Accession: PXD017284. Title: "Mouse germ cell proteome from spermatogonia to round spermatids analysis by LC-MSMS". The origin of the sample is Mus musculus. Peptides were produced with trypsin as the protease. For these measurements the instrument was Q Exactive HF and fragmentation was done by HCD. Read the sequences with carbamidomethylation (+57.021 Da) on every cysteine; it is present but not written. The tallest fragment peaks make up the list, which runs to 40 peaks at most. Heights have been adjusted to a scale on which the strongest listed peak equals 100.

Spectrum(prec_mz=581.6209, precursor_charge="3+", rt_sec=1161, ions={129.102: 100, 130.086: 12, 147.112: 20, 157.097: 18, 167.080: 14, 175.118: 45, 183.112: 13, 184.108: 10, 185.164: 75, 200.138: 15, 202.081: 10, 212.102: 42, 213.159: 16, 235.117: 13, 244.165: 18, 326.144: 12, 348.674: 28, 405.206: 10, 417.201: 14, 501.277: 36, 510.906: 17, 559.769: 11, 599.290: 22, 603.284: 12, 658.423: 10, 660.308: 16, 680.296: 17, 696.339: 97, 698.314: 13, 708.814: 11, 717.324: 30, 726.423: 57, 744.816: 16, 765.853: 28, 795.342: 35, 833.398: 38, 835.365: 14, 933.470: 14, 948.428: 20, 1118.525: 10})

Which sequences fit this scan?
#1 VLPNNSGIDHPGHTER | 99%

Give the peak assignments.
- y6, 696.339
- a2, 185.164
- y1, 175.118
- internal PN, 212.102
- y7, 833.398
- y13^2+, 717.324
- y6^2+, 348.674
- y14^2+, 765.853
- y5, 599.290
- y8, 948.428
- y14^3+, 510.906
- y12^2+, 660.308
- b2, 213.159
- y7^2+, 417.201
- internal HP, 235.117
- y11^2+, 603.284
- internal PNN, 326.144
- y10^2+, 559.769
- y13-17^2+, 708.814
- y10, 1118.525
- internal PN-28, 184.108
- y3, 405.206
- internal NS, 202.081